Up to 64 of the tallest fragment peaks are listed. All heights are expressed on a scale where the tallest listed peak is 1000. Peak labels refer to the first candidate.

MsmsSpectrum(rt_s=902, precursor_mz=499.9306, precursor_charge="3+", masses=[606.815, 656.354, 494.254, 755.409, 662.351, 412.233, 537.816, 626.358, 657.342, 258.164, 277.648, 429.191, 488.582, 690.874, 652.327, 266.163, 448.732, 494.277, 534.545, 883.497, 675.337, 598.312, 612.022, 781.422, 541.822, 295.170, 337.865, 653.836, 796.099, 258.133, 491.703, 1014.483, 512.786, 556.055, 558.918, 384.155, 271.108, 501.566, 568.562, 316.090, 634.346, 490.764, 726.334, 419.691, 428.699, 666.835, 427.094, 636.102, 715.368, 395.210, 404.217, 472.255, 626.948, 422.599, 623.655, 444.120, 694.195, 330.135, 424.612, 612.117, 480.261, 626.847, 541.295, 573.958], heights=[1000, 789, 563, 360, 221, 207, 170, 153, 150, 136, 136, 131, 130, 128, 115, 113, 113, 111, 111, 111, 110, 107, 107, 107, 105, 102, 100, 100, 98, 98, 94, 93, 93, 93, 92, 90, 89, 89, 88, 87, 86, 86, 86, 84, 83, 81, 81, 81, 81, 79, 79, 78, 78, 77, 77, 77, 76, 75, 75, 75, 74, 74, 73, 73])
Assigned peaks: 258.164 is a(2), 266.163 is y(2)-H2O, 395.210 is y(3)-NH3, 412.233 is y(3), 480.261 is internal TLQH, 490.764 is y(8)-H2O++, 494.254 is p-NH3+++, 598.312 is y(10)-NH3++, 606.815 is y(10)++, 626.358 is y(5), 656.354 is y(11)++, 726.334 is b(6)-NH3, 755.409 is y(6), 883.497 is y(7)
Ranking: {"WVDVDKETLQHK": "99%"}
Molecular formula: C67H104N18O21; Error: +5.1 ppm; Cleavages seen: 6 of 11; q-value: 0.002; Protein: Sulfide:quinone oxidoreductase, mitochondrial (Sqor, Q9R112); Species: Mus musculus; Neutral mass: 1496.770 Da; Residues whose order the peaks leave open: D3-D5, T8-L9, Q10-K12

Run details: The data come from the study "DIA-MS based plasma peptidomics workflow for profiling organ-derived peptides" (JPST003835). Source species: Mus musculus. Experimental condition: material: liver; extract: endogenous peptide extract. The peptides were analyzed without enzymatic digestion. Acquisition instrument: timsTOF HT.